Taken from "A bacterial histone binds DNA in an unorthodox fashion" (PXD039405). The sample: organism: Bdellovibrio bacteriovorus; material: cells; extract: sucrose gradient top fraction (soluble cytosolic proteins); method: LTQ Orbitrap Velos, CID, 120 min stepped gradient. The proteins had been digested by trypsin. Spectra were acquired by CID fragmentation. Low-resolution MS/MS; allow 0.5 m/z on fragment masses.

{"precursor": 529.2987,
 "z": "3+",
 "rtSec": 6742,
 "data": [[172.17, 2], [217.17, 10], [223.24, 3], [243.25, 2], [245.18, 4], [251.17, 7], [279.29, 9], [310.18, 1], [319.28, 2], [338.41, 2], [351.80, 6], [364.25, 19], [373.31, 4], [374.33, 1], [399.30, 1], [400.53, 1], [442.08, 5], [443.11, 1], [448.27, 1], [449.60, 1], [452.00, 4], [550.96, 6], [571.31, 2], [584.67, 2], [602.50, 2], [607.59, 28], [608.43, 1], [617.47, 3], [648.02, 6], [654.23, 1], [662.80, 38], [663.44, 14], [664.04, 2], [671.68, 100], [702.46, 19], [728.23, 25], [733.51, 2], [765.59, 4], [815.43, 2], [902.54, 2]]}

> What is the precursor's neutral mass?
1584.874 Da, calculated as (m/z − 1.00728) × 3.

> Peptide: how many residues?
13 residues long.

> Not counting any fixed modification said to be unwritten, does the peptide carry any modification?
No reportable modification.

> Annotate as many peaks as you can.
765.59 (y6+), 452.00 (y7++), 550.96 (y9++), 607.59 (y10++), 671.68 (y11++), 728.23 (y12++), 245.18 (b2+), 373.31 (b3+), 663.44 (b11++), 217.17 (a2+)

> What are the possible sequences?
MIQLVVHYVELNK, probability 99%

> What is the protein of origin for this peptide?
Pilus assembling protein (cpac, Q3LFA7, Bdellovibrio bacteriovorus), residues 276 to 288 (shared; other genes: 1).